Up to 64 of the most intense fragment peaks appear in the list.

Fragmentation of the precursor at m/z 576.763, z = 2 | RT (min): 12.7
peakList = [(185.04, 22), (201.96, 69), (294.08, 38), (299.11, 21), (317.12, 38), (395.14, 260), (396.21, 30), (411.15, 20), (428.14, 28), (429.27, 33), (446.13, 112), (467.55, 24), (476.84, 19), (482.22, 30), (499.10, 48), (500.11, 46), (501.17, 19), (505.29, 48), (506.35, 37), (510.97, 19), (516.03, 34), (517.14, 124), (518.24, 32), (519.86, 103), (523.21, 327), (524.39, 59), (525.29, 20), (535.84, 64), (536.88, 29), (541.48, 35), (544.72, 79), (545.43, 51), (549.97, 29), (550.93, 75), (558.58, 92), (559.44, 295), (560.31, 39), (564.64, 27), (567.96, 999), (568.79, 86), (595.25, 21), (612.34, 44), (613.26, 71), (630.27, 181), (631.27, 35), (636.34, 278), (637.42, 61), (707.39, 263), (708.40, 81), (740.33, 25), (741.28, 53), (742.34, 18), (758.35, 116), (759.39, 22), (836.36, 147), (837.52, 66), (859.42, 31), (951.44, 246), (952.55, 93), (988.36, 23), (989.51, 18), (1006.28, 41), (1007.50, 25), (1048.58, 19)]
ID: NSDEALQTM[+15.9949]K - almost certain
Modifications: oxidation on M9; Chemical formula: C45H77N13O20S; Monoisotopic mass: 1151.5129 Da; Matched intensity: 77%; Neutral mass: 1151.511 Da
Explained peaks: b2-NH3 at 185.04, b2 at 201.96, y2 at 294.08, b3-H2O at 299.11, b3 at 317.12, y3 at 395.14, y3 isotope at 396.21, b4-H2O at 428.14, b4 at 446.13, b5-H2O at 499.10, y4-H2O at 505.29, b5 at 517.14, b5 isotope at 518.24, y9²⁺ at 519.86, y4 at 523.21, y4 isotope at 524.39, precursor-H2O²⁺ at 567.96, b6-H2O at 612.34, b6-NH3 at 613.26, b6 at 630.27, b6 isotope at 631.27, y5 at 636.34, y5 isotope at 637.42, y6 at 707.39, y6 isotope at 708.40, b7-H2O at 740.33, b7-NH3 at 741.28, b7-NH3 isotope at 742.34, b7 at 758.35, b7 isotope at 759.39, y7 at 836.36, y7 isotope at 837.52, b8 at 859.42, y8 at 951.44, y8 isotope at 952.55, b9-H2O at 988.36, b9 at 1006.28

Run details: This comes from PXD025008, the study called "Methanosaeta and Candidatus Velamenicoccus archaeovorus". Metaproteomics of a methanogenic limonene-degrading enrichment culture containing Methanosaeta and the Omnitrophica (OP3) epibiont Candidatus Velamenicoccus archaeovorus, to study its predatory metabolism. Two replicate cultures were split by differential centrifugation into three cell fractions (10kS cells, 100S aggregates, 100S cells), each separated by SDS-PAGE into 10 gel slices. The sample: run type: fraction series; organism: Methanosaeta and Candidatus Velamenicoccus archaeovorus (enrichment culture); material: cells; medium: methanogenic medium with limonene as carbon source; fraction: gel slice 02. Enzyme used for proteolysis: trypsin. Data were collected with CID fragmentation on LTQ Orbitrap Velos. Fragment m/z values are accurate only to about 0.5.